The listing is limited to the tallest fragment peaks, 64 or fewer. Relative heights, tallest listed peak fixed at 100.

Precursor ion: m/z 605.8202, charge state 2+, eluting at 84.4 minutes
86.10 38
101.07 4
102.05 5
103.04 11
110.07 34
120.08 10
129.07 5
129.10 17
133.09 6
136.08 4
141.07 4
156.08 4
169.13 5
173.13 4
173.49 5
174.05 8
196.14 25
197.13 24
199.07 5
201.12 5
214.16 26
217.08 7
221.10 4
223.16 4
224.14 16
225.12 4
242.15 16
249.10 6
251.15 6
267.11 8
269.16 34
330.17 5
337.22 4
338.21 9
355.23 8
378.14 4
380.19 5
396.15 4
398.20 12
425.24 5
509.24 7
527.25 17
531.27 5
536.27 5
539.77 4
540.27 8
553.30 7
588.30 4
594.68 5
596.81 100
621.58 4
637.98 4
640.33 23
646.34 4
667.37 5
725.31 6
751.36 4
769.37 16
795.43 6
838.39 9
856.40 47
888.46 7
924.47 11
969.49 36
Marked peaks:
- y2, 269.16
- y3, 398.20
- y4, 527.25
- y5, 640.33
- y6, 769.37
- y7, 856.40
- y8, 969.49
- b2, 242.15
- b3, 355.23
- b9^2, 540.27
- y2-H2O, 251.15
- y3-H2O, 380.19
- y4-H2O, 509.24
- y6-H2O, 751.36
- y7-H2O, 838.39
- b2-H2O, 224.14
- b2-NH3, 225.12
- b3-H2O, 337.22
- b3-NH3, 338.21
- b4-NH3, 425.24
- b5-H2O, 553.30
- b6-NH3, 667.37
- b7-H2O, 795.43
- b8-H2O, 924.47
- b9-H2O^2, 531.27
- a1, 101.07
- a2, 214.16
- parent-H2O^2, 596.81
- LS-CO internal, 173.13
- SE-H2O internal, 199.07
- LS internal, 201.12
- SE internal, 217.08
- EH-H2O internal, 249.10
- EH internal, 267.11
- LSE internal, 330.17
- EEH-H2O internal, 378.14
- EEH internal, 396.15
- L/I immonium, 86.10
- E immonium, 102.05
- H immonium, 110.07
ID: QLLSEIEEHL
Chance of being right: 99%
Lower-ranked matches: n/a
Molecular formula: C53H87N13O19; Mass error: +1.4 ppm; Share of listed intensity explained: 76%; Protein: ATP-dependent RNA helicase DDX1 (DDX1, Q92499); Neutral mass: 1209.626 Da; Residues the ladder does not order: Q1-L2

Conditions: Organism(s): Homo sapiens. Experimental condition: run type: fraction series; strain: SK-N-MC expressing HLA-A*02:01; material: cells; health: Ewing sarcoma; treatment: interferon gamma; dose: 100 IU/mL; time: 24 h; extract: HLA class I peptides (bb7.2 immunoprecipitation); fraction: 5. Proteolytic digestion was not part of the sample preparation. Spectra were acquired by HCD fragmentation; the instrument was Orbitrap Fusion.